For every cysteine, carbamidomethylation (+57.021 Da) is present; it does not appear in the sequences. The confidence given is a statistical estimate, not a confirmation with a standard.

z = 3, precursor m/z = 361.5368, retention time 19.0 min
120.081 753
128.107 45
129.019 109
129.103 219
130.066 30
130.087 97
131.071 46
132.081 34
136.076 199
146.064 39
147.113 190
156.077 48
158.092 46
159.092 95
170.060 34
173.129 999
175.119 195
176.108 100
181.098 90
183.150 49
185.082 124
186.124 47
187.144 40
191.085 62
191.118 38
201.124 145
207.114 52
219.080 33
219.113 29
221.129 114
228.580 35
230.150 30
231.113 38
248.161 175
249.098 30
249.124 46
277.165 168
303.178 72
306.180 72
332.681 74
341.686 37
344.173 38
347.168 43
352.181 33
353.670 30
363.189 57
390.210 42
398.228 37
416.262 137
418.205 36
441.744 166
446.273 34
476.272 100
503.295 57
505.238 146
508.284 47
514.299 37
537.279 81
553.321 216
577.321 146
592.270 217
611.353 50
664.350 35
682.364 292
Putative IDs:
1. TVSLEHLQR: 99%
Formula: C46H79N15O15
Monoisotopic mass: 1081.5880 Da
Explained intensity: 38%
Bonds covered: 7 of 8
Ions assigned: 158.092 -> y1-NH3, 173.129 -> a2, 175.119 -> y1, 201.124 -> b2, 277.165 -> y4²⁺, 303.178 -> y2, 332.681 -> y5-H2O²⁺, 341.686 -> y5²⁺, 398.228 -> y6²⁺, 416.262 -> y3, 441.744 -> y7²⁺, 553.321 -> y4, 664.350 -> y5-H2O, 682.364 -> y5

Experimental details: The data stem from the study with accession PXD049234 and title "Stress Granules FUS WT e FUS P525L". The sample originates from Homo sapiens. The sample: material: stress granule immunoprecipitate; genotype: FUS P525L; treatment: anti-GFP pull-down (GFP-G3BP1); stress: sodium arsenite 0.5 mM. Enzyme used for proteolysis: trypsin. Acquired on Orbitrap Exploris 480 with HCD.